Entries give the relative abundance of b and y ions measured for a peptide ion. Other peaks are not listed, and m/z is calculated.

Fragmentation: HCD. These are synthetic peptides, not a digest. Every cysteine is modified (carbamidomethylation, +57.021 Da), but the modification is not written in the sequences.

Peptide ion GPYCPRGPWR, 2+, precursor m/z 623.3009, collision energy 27
155.08 | 360 (b2)
175.12 | 999 (y1)
318.14 | 280 (b3)
384.72 | 170 (y6^2)
458.25 | 120 (y3)
464.73 | 230 (y7^2)
478.18 | 360 (b4)
515.27 | 509 (y4)
546.26 | 90 (y8^2)
731.33 | 300 (b6)
768.43 | 170 (y6)
1071.48 | 669 (b9)

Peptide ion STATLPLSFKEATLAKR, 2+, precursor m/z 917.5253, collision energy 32
175.12 | 190 (y1)
189.09 | 130 (b2)
260.12 | 70 (b3)
303.21 | 30 (y2)
361.17 | 440 (b4)
374.25 | 50 (y3)
474.26 | 70 (b5)
487.34 | 30 (y4)
571.31 | 20 (b6)
575.83 | 80 (y10^2)
588.38 | 40 (y5)
632.37 | 30 (y11^2)
659.42 | 110 (y6)
680.90 | 739 (y12^2)
737.44 | 110 (y13^2)
771.42 | 10 (b8)
787.97 | 50 (y14^2)
788.46 | 200 (y7)
823.49 | 60 (y15^2)
916.56 | 130 (y8)
1063.63 | 110 (y9)
1150.66 | 180 (y10)
1263.74 | 70 (y11)
1360.79 | 999 (y12)
1473.88 | 60 (y13)
1574.93 | 10 (y14)

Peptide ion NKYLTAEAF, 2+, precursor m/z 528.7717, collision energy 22
166.09 | 999 (y1)
237.12 | 539 (y2)
243.15 | 100 (b2)
366.17 | 90 (y3)
406.21 | 50 (b3)
410.71 | 280 (b7^2)
446.23 | 310 (b8^2)
538.25 | 180 (y5)
620.34 | 140 (b5)
691.38 | 160 (b6)
814.40 | 70 (y7)
820.42 | 769 (b7)
891.46 | 879 (b8)

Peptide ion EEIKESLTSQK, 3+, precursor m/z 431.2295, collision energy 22
147.11 | 40 (y1)
232.13 | 170 (y4^2)
259.09 | 30 (b2)
275.17 | 30 (y2)
288.67 | 40 (y5^2)
362.20 | 270 (y3)
460.76 | 230 (y8^2)
463.25 | 999 (y4)
517.30 | 170 (y9^2)
576.34 | 110 (y5)
581.82 | 30 (y10^2)
663.37 | 40 (y6)
716.35 | 20 (b6)
792.41 | 30 (y7)